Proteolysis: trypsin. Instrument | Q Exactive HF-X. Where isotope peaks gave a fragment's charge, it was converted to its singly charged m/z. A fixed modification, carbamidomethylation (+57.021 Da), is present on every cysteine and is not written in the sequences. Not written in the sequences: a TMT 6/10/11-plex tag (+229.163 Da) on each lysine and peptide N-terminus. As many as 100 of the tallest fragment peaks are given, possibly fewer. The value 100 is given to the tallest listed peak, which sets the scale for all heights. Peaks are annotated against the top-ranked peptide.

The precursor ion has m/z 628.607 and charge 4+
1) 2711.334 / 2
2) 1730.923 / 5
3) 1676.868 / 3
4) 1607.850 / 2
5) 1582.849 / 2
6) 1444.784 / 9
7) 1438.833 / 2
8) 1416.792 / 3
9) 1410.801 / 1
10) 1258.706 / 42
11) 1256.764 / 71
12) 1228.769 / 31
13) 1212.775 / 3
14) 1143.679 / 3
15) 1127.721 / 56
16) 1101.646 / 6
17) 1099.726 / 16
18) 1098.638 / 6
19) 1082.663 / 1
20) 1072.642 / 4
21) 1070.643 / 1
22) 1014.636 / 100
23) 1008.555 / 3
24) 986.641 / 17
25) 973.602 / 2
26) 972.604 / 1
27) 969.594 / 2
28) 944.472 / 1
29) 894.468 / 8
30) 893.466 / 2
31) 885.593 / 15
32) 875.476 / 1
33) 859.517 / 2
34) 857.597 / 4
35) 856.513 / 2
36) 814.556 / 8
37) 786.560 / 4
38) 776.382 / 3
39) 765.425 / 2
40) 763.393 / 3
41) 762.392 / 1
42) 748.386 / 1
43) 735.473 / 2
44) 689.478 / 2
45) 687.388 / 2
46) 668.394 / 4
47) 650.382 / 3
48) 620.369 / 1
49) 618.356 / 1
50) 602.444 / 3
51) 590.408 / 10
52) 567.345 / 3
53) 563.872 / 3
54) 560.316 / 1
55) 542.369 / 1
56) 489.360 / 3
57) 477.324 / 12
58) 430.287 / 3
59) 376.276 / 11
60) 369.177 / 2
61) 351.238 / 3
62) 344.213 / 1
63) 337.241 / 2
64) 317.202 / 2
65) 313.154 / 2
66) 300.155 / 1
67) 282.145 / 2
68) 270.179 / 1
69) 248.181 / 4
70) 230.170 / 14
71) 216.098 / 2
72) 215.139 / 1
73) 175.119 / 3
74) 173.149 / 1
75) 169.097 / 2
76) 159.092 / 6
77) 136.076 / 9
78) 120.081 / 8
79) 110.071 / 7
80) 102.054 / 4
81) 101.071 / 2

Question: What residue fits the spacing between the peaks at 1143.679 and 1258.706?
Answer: The gap equals 115.027 and corresponds to aspartate (D), which has a residue mass of 115.027.

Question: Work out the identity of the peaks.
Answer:
- b(7), 1258.706
- whole tag, 230.170
- y(2), 477.324
- y(1), 376.276
- y(3), 590.408
- immonium Y, 136.076
- b(8), 1444.784
- immonium W, 159.092
- b(5), 1072.642
- immonium E, 102.054
- b(6), 1143.679
- b(10)-H2O, 1676.868
- a(8), 1416.792
- immonium Q, 101.071
- b(9), 1607.850
- y(4), 689.478
- y(8)-H2O(2+), 618.356

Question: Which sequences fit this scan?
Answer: KEENLADWYSQVITK
Estimated probability: 99%

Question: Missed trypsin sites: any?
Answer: Count: 1. Location: after K1.